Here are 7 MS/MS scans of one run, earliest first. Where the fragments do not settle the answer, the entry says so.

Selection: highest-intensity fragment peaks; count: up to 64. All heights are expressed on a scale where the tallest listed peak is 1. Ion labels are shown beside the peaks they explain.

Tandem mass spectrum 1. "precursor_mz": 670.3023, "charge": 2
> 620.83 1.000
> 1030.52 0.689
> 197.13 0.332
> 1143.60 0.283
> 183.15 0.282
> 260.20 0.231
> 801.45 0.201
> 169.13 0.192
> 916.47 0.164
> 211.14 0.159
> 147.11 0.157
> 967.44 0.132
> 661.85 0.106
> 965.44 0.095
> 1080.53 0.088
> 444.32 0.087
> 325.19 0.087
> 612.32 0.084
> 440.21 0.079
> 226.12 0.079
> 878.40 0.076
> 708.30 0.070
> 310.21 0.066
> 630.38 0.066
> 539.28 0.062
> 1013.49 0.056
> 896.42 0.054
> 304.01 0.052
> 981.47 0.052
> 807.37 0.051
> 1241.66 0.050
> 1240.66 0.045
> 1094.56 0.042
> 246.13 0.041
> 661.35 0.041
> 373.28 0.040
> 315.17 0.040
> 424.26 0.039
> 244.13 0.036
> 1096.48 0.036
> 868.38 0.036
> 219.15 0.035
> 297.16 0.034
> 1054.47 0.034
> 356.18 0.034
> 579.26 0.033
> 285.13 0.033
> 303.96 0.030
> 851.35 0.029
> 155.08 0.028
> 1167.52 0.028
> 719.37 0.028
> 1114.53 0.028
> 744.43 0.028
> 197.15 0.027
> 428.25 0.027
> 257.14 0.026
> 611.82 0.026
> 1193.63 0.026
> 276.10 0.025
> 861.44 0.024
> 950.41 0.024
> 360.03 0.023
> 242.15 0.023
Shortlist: unidentified
Several fragments fit a peptide of similar m/z: VPINDGNGEAILK, charge 2, m/z 670.36; its peaks: y(1) at 147.11 | b(2) at 197.13 | y(2) at 260.20 | b(3) at 310.21 | y(3) at 373.28 | b(4) at 424.26 | y(4) at 444.32 | b(5) at 539.28 | y(6) at 630.38 | y(7) at 744.43 | y(8) at 801.45 | b(9) at 896.42 | y(9) at 916.47 | b(10) at 967.44 | y(10) at 1030.52 | b(11) at 1080.53 | y(11) at 1143.60 | y(12) at 1240.66

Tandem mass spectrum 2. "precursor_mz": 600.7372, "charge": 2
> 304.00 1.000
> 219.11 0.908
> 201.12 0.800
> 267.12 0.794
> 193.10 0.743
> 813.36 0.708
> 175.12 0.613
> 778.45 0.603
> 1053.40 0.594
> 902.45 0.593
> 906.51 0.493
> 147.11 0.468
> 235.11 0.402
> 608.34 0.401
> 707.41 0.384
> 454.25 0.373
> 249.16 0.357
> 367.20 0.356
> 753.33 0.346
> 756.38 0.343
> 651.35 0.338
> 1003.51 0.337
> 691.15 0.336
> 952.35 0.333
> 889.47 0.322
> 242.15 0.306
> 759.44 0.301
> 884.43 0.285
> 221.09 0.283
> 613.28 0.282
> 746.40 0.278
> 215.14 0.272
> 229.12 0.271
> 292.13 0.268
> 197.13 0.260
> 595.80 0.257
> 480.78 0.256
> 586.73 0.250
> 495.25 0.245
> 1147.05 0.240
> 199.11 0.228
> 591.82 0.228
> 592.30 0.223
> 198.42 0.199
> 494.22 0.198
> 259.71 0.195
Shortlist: unassigned

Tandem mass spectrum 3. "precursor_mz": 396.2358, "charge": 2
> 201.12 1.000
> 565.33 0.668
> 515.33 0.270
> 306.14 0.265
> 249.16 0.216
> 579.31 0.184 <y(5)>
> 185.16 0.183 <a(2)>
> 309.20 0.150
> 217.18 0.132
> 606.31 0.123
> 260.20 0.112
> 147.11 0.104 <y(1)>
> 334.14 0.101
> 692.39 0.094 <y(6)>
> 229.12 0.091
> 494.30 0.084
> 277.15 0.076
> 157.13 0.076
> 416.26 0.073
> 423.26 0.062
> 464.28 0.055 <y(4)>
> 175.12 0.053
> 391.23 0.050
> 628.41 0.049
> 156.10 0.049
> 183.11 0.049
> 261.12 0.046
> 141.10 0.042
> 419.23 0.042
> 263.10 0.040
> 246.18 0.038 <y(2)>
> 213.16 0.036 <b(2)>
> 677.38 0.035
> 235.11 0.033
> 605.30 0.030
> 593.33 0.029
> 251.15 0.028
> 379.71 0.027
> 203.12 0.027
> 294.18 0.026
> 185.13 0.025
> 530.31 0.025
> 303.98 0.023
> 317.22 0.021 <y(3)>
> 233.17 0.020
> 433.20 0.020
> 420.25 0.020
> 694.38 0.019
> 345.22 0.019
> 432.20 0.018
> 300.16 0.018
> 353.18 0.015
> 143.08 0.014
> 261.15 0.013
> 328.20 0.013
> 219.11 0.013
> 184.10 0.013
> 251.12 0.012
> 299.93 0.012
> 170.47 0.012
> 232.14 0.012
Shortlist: {"VIDFAVK": "fairly confident, 90%"}
Mods: none
Error: -2.3 ppm
Explained intensity: 14%
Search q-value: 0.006

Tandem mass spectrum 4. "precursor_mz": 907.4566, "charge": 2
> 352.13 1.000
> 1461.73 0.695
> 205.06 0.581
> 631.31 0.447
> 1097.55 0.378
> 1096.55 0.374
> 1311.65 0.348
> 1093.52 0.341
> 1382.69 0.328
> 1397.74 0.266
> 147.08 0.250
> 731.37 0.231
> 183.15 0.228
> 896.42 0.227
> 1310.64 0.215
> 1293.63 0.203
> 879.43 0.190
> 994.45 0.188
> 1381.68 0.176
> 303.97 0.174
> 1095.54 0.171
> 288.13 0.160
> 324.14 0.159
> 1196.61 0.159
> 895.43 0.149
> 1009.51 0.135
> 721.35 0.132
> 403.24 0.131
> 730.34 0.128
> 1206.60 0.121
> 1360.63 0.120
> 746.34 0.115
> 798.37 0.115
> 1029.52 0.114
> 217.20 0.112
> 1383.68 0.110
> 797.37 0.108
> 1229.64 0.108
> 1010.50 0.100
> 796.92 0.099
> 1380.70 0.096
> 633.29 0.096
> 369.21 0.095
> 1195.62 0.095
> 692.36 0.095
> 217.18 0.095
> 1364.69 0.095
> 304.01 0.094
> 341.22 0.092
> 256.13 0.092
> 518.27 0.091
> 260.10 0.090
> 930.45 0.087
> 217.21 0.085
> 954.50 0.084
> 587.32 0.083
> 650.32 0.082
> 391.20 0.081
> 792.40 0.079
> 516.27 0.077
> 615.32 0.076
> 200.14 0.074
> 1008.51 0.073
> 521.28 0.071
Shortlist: no confident match
Several fragments fit a peptide of similar m/z: M[Oxidation]GFPASIVDSAAENM[Oxidation]IK, charge 2, m/z 906.93; its peaks: b(2) at 205.06 | b(3) at 352.13 | y(4) at 521.28 | y(5) at 650.32 | y(6) at 721.35 | y(8) at 879.43 | y(9) at 994.45 | y(10) at 1093.52 | y(11) at 1206.60 | y(12) at 1293.63 | y(14) at 1461.73

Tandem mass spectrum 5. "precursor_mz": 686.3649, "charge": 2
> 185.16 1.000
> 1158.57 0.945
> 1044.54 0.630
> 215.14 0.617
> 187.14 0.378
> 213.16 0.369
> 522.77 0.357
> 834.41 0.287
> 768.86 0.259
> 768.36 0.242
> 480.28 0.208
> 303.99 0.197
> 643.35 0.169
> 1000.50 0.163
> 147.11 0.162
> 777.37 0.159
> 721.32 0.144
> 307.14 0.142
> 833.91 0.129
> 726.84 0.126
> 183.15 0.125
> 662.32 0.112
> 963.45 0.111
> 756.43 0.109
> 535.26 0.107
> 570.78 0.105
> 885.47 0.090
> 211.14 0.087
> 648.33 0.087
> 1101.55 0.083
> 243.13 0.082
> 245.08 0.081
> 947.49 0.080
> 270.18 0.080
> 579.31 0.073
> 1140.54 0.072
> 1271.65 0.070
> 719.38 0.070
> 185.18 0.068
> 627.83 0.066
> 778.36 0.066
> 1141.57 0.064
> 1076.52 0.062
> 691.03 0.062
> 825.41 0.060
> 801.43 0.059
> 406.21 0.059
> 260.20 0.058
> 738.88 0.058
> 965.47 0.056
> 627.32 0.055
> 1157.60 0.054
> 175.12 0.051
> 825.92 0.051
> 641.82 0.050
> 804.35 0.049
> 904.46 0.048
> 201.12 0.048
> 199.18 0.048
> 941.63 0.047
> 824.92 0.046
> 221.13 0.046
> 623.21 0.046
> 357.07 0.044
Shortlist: not identified
Several fragments fit a peptide of similar m/z: KPFPINHGETSDETLLEDAIEVC[Carbamidomethyl]K, charge 4, m/z 686.34; its peaks: y(1) at 147.11 | y(2) at 307.14 | y(3) at 406.21 | y(4) at 535.26 | y(6) at 719.38 | y(7) at 834.41 | y(8) at 963.45

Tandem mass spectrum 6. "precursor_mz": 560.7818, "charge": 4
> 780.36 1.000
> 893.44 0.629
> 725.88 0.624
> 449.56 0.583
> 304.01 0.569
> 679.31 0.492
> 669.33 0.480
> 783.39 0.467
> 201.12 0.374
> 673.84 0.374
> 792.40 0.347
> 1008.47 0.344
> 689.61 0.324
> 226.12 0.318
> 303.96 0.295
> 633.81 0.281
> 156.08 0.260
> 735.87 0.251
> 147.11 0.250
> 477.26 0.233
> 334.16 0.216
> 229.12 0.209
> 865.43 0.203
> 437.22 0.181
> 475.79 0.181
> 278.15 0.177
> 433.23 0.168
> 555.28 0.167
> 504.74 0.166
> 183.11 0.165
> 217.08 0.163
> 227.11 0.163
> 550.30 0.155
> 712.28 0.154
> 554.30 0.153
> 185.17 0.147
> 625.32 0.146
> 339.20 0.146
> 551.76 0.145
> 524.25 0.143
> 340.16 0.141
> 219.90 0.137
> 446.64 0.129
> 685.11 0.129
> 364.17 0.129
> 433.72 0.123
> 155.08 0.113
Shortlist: no reliable match

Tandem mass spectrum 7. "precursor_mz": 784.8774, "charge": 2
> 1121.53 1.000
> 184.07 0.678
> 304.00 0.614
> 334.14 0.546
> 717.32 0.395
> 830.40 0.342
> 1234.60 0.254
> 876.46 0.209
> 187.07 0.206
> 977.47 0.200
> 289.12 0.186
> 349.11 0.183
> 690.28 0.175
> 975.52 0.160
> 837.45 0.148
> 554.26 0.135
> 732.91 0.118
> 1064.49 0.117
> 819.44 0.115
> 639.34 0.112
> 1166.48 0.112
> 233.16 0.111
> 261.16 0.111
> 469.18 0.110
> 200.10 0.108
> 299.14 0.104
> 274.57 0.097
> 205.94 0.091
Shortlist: no confident match
Several fragments fit a peptide of similar m/z: DAFLGSFLYEYSR, charge 2, m/z 784.37; its peaks: b(2) at 187.07 | b(3) at 334.14 | y(4) at 554.26 | y(5) at 717.32 | y(6) at 830.40 | y(7) at 977.47 | y(9) at 1121.53 | y(10) at 1234.60

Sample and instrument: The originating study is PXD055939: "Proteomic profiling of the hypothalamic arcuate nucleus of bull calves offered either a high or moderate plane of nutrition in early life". Biological source: Bos taurus. Sample details: material: hypothalamic arcuate nucleus. The protein sample was treated with trypsin for digestion. Spectra were recorded on Q Exactive HF using HCD fragmentation.